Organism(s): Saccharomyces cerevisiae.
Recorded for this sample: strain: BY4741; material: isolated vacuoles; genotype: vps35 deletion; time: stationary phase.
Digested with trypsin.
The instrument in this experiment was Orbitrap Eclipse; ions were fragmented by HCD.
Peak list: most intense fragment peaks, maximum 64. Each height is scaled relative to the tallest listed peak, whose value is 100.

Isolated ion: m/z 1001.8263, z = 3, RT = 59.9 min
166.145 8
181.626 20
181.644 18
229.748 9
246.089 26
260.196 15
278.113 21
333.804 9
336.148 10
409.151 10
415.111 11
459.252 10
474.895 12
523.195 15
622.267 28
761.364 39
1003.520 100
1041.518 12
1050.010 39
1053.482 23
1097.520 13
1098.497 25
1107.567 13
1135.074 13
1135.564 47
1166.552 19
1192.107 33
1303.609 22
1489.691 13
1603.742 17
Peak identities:
- 260.196: y2 +LK
- 761.364: y7
- 1166.552: y10 +IYE
- 1303.609: y11 +H
- 1489.691: y12 +W
- 1050.010: y17^2+
- 1135.074: y19^2+ +GL
- 246.089: b2 +MN
- 409.151: b3 +Y
- 523.195: b4 +N
- 622.267: b5 +V
- 278.113: int NY
Top candidate: MNYNVIGLPHYVIWHIYEPSSDDLK
Est. probability: 99%
Other candidates: -
PTMs: none
Precursor mass error: -2.2 ppm
Matched intensity: 40%
Cleavages seen: 11 of 24
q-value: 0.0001
Protein: Mannan polymerase II complex ANP1 subunit (ANP1, P32629)
Protein positions: 340-364
Species: Saccharomyces cerevisiae
Stretches of unproven order: M1-N2, G7-L8, P9-I13, I16-E18, P19-D23, L24-K25